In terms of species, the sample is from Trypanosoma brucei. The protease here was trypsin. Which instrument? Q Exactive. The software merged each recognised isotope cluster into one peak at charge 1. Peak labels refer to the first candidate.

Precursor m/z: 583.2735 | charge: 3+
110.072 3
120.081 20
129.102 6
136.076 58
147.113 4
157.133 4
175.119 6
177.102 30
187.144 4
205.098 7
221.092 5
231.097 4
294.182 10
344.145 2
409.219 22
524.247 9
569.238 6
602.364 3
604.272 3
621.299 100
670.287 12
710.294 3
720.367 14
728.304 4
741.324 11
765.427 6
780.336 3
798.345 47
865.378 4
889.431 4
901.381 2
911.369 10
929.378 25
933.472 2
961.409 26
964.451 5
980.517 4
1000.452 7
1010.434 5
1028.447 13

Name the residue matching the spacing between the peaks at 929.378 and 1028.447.
Spacing 99.069 -> valine (V), residue mass 99.068.

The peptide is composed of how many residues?
17 amino acid residues.

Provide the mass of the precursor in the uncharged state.
1746.799 Da, found by subtracting 1.00728 from the m/z and multiplying the difference by 3.

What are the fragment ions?
y1 +R 175.119, y3 +SF 409.219, y4 +D 524.247, y5 +P 621.299, y6 +V 720.367, y9 +GGV 933.472, b7 728.304, b10 +SGG 929.378, b11 +V 1028.447, y5-17 604.272, b7-18 710.294, b10-64 865.378, b10-18 911.369, b11-64 964.451, b11-18 1010.434, a10 901.381, a11 1000.452, immonium H 110.072, immonium F 120.081

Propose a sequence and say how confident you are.
#1 EGM(+15.99)HSGLSGGVVPDSFR - very strong

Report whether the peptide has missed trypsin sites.
None.